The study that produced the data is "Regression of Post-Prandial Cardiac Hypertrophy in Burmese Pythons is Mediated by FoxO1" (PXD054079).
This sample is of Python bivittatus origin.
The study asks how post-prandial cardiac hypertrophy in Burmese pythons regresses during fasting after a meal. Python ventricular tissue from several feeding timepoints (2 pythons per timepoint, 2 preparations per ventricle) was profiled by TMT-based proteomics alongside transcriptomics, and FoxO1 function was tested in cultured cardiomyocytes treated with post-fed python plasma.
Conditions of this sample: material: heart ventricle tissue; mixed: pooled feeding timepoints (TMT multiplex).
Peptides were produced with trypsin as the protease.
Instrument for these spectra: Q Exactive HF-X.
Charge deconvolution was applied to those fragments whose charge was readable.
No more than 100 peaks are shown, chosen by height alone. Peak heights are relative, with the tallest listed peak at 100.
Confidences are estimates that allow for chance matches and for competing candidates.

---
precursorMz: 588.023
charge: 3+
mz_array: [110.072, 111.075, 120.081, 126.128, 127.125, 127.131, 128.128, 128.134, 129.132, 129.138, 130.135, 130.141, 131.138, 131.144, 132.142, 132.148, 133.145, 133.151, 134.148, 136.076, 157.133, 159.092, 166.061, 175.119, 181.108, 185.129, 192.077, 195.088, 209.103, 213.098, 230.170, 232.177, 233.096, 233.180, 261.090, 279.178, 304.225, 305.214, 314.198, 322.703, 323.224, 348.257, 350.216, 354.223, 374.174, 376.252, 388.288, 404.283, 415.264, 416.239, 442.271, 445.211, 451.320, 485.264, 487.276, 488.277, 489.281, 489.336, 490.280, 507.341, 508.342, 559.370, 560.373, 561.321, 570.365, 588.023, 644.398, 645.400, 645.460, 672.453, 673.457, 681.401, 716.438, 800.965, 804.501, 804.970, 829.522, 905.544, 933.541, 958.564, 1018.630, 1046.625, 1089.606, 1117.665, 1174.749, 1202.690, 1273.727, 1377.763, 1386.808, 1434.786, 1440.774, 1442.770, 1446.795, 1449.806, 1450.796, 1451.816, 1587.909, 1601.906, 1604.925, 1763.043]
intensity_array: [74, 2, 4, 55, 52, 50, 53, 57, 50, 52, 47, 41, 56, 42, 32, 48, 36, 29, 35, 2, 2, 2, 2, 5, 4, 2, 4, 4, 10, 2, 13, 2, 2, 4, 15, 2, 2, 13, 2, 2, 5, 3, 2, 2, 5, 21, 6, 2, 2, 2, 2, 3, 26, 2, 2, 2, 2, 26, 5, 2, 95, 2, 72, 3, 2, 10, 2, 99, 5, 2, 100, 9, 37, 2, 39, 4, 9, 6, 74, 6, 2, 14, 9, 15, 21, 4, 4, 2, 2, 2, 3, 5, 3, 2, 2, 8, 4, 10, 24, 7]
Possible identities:
1) [TMTpro]-AIAIMEIAHGK[TMTpro]: 99%
Modifications: a TMTpro tag on the N-terminus and a TMTpro tag on K11
Bonds covered: 10 of 10
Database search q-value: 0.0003
From protein: N-lysine methyltransferase SMYD2 (SMYD2, A0A9F2R8V8)
Position in protein: 316-326
Precursor neutral mass: 1761.047 Da
Peak labels: b4 673.457, y3 645.400, y2 508.342, imm. H 110.072, b6 933.541, b3 560.373, reporter ion 128.134, reporter ion 131.138, reporter ion 126.128, reporter ion 128.128, reporter ion 127.125, reporter ion 129.138, reporter ion 127.131, reporter ion 129.132, reporter ion 132.148, reporter ion 130.135, reporter ion 131.144, reporter ion 130.141, b5 804.501, y4 716.438, reporter ion 133.145, reporter ion 134.148, reporter ion 132.142, reporter ion 133.151, b2 489.336, y1 451.320, b1 376.252, int. ME 261.090, b8 1117.665, b7 1046.625, whole tag 305.214, int. AH 209.103, precursor+++ 588.023, y5 829.522, y7 1089.606, a6 905.544, y6 958.564, int. IME 374.174, a4 645.460, int. AH-CO 181.108, int. HG 195.088, y8 1202.690, y9 1273.727, a1 348.257, int. AIME 445.211, imm. H isotope 111.075, y5++ 415.264, a7 1018.630, int. IA 185.129, y10 1386.808, int. IA-CO 157.133, int. ME-CO 233.096